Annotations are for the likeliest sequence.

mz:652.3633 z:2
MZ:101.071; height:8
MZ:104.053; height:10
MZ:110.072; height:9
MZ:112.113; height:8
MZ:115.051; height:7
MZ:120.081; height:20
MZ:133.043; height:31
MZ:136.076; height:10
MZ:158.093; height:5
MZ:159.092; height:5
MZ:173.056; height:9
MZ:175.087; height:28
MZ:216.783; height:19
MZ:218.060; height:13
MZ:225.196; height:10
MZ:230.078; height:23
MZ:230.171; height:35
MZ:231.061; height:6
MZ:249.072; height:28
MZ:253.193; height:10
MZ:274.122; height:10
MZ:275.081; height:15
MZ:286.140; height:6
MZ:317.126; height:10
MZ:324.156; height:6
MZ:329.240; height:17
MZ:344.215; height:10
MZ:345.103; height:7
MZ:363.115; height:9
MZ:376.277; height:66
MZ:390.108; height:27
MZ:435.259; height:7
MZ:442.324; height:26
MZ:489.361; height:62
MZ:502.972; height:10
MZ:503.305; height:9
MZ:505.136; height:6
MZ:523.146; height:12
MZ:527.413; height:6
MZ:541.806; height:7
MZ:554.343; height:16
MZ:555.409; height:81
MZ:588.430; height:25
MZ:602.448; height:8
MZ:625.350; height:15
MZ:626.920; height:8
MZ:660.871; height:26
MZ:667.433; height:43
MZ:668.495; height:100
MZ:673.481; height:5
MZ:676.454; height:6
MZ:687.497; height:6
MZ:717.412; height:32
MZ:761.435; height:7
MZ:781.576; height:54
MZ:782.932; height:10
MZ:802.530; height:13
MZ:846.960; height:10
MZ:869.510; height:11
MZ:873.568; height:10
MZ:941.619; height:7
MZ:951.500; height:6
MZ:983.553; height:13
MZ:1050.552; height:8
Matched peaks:
imm(C(cam))	133.043
int GGD	230.078
intact tag	230.171
y2-H2O	231.061
y2	249.072
int C[Carbamidomethyl]GG	275.081
b1	329.240
y4-H2O	345.103
y4	363.115
int C[Carbamidomethyl]GGD	390.108
b2	442.324
y5-H2O	505.136
y5	523.146
a3	527.413
b3	555.409
b4	668.495
b5	781.576
Best candidate: [TMT6plex]-VLLILC[Carbamidomethyl]GGDD
Reliability: almost certain
Next best: none close
PTMs: a TMT 6/10/11-plex tag on the N-terminus and carbamidomethylation on C6
Calculated monoisotopic mass: 1302.7056 Da
Mass error: +4.9 ppm
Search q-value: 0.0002
Protein: Annexin A4 (Anxa4, P55260)
Residues: 310-319
Observed mass: 1302.712 Da

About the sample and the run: The sample derives from Rattus norvegicus. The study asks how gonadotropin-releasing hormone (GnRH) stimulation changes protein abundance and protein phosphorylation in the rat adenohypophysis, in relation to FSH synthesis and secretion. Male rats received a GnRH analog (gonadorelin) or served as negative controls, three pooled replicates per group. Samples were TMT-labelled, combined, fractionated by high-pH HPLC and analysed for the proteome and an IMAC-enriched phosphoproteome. The sample: material: adenohypophysis; multiplexed conditions: negative control and GnRH (gonadorelin) treated. Protein cleavage by trypsin. Recorded with HCD fragmentation (instrument: Q Exactive HF).